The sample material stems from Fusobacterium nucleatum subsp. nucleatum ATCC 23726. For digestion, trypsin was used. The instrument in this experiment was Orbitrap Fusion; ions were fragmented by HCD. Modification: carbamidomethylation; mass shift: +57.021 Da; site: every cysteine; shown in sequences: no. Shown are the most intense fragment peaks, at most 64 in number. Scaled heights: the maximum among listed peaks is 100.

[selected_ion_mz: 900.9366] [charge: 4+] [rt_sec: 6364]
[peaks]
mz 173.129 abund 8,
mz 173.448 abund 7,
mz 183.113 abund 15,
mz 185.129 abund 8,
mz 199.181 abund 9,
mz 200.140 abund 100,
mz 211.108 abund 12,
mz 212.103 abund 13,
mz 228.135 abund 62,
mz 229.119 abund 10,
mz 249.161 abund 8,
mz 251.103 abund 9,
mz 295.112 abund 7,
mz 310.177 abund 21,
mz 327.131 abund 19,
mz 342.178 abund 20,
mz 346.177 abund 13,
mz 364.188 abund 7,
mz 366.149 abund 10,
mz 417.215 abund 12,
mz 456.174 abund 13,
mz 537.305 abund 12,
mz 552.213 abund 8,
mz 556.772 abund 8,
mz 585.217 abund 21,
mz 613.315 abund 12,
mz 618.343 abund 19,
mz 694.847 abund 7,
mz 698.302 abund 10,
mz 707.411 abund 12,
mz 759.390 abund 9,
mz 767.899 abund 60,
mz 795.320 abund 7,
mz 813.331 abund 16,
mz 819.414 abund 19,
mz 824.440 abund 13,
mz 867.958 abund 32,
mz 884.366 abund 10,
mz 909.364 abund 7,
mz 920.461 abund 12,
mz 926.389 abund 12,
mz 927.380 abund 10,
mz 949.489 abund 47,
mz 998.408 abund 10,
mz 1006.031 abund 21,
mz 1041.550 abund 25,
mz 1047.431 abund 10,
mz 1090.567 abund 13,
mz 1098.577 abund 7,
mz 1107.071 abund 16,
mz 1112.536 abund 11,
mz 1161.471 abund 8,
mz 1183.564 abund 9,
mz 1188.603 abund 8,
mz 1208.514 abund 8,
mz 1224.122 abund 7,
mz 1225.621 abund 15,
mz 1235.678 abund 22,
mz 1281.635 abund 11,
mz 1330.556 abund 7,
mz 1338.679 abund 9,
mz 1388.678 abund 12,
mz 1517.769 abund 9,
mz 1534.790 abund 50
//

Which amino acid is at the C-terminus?
Lysine, written K.

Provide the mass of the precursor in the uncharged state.
3599.717 Da [(m/z − 1.00728) × 4].

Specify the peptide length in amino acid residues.
Number of residues: 31.

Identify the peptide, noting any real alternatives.
NINPNDEEIDAYMALYSIPSDKREDAVNLYK
Match confidence: 0.99

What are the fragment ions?
int. AL 185.129, a2 200.140, b2-NH3 211.108, int. NP 212.103, b2 228.135, int. ID 229.119, int. YS 251.103, int. YM 295.112, y2 310.177, int. PND 327.131, b3 342.178, int. LYS-H2O 346.177, int. LYS 364.188, int. AYM 366.149, int. PNDE 456.174, y4 537.305, int. PNDEE 585.217, y10++ 618.343, int. PNDEEI 698.302, y6 707.411, y13-NH3++ 759.390, y13++ 767.899, y14++ 824.440, y15++ 867.958, b8-NH3 909.364, b8 926.389, y16++ 949.489, y17++ 1006.031, y18++ 1041.550, y19++ 1107.071, y20++ 1188.603, b11-NH3 1208.514, y21++ 1224.122, y10 1235.678, y22++ 1281.635, y13-NH3 1517.769, y13 1534.790

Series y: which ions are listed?
y2, y4, y6, y10, y13, y14, y15, y16, y17, y18, y19, y20, y21 and y22.